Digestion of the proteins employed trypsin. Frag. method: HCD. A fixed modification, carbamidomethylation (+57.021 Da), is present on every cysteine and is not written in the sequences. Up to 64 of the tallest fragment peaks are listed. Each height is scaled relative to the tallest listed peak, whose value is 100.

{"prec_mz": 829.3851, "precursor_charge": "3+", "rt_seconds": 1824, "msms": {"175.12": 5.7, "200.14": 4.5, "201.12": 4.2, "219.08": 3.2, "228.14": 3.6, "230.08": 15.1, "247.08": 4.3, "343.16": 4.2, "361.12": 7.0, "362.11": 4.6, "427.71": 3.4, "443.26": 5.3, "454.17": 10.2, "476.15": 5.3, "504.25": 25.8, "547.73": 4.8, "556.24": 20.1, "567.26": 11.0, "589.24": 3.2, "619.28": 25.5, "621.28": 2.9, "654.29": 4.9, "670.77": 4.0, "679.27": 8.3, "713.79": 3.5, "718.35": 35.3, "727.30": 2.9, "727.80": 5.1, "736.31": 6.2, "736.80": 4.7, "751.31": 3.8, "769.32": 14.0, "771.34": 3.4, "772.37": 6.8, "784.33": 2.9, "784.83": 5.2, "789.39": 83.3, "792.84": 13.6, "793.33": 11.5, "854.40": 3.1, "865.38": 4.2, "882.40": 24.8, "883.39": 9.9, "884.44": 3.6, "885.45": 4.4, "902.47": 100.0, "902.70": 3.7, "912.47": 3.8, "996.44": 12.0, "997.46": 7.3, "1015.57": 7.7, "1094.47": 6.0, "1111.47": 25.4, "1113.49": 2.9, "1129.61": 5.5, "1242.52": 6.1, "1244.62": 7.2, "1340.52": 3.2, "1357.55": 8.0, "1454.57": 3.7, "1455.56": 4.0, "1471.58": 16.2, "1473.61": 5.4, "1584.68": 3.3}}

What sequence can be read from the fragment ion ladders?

With m/z 829.3851 and charge 3+, the precursor has a neutral mass of 2485.133 Da.

Reading the y ions from the C-terminus, with water plus a proton (19.018) as the start:
y1 175.12: +156.10 = R
y? 504.25: +329.13 = an unread stretch
y? 619.28: +115.03 = D
y? 718.35: +99.07 = V
y? 789.39: +71.04 = A
y? 902.47: +113.08 = L/I
y? 1015.57: +113.10 = L/I
y? 1129.61: +114.04 = N
Step from the final y ion to the whole peptide (MH+): 1356.53 = an unread stretch

Beginning at a proton (1.007), read the b ions from the N-terminus:
b? 454.17: +453.16 = an unread stretch
b? 567.26: +113.09 = L/I
b? 654.29: +87.03 = S
b? 769.32: +115.03 = D
b? 882.40: +113.08 = L/I
b? 996.44: +114.04 = N
b? 1111.47: +115.03 = D
b? 1242.52: +131.05 = M
b? 1357.55: +115.03 = D
b? 1471.58: +114.03 = N
b? 1584.68: +113.10 = L/I

Putting the steps together: [453.16 Da]LSDLNDMDNLLAVD[329.13 Da]R. This is not a full sequence. L = Leu or Ile.

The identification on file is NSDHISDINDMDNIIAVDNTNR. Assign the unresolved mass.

The gap of 453.16 is NSDH, calculated 453.161.
The gap of 329.13 is NTN, calculated 329.134.
Calculated mass 2485.114 Da; observed 2485.133 Da.

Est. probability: 0.99
Explained peaks:
y1: 175.12
y4: 504.25
y5: 619.28
y6: 718.35
y7: 789.39
y8: 902.47
y9: 1015.57
y10: 1129.61
y11: 1244.62
b4: 454.17
b5: 567.26
b6: 654.29
b7: 769.32
b8: 882.40
b9: 996.44
b10: 1111.47
b10^2: 556.24
b11: 1242.52
b12: 1357.55
b12^2: 679.27
b13: 1471.58
b13^2: 736.31
b14: 1584.68
b14^2: 792.84
y7-NH3: 772.37
y8-NH3: 885.45
b7-H2O: 751.31
b8-NH3: 865.38
b10-NH3^2: 547.73
b12-NH3: 1340.52
b12-NH3^2: 670.77
b13-NH3: 1454.57
b13-H2O^2: 727.30
b14-NH3^2: 784.33
a8: 854.40
IN-CO internal: 200.14
IS internal: 201.12
DM-CO internal: 219.08
IN internal: 228.14
ND internal: 230.08
DM internal: 247.08
DIN internal: 343.16
NDM internal: 361.12
DMD internal: 362.11
NDMD internal: 476.15
b14-NH3^2+i: 784.83